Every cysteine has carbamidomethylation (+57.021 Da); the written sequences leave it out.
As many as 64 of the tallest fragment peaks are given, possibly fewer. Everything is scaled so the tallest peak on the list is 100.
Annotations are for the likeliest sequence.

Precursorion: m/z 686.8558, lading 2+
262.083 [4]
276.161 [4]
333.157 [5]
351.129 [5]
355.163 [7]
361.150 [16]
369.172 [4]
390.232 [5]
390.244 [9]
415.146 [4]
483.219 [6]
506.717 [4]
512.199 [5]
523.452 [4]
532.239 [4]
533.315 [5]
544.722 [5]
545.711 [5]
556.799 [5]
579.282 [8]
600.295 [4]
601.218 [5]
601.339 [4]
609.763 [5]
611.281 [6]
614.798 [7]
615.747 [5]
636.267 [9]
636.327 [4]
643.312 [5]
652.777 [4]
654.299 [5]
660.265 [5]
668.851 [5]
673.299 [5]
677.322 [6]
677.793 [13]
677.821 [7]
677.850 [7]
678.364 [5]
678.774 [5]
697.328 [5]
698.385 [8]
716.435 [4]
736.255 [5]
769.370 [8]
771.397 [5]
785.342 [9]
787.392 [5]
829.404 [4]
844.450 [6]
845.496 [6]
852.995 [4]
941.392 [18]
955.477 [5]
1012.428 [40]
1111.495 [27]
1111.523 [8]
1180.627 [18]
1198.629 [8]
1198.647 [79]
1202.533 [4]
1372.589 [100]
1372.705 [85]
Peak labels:
ion	m/z
y3 +KDK	390.23
y6 +QVV	716.44
y10	1198.65
b7	785.34
y10-H2O	1180.63
b5-NH3	512.20
parent-H2O 2+	677.85
parent	1372.71
Top candidate: SSPEQQQVVKDK
Certainty: fairly high, 90%
Calculated monoisotopic mass: 1371.6994 Da | Precursor error: -1.7 ppm | Cleavages seen: 4 of 11 | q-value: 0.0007 | Neutral mass: 1371.697 Da

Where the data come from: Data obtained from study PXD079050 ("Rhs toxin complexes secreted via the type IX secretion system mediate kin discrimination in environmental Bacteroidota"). Organism: Chryseobacterium nematophagum. Recorded for this sample: material: culture supernatant (secreted proteins); genotype: wild type; time: overnight culture; extract: TCA precipitation. Cleaved with trypsin. For these measurements the instrument was timsTOF HT.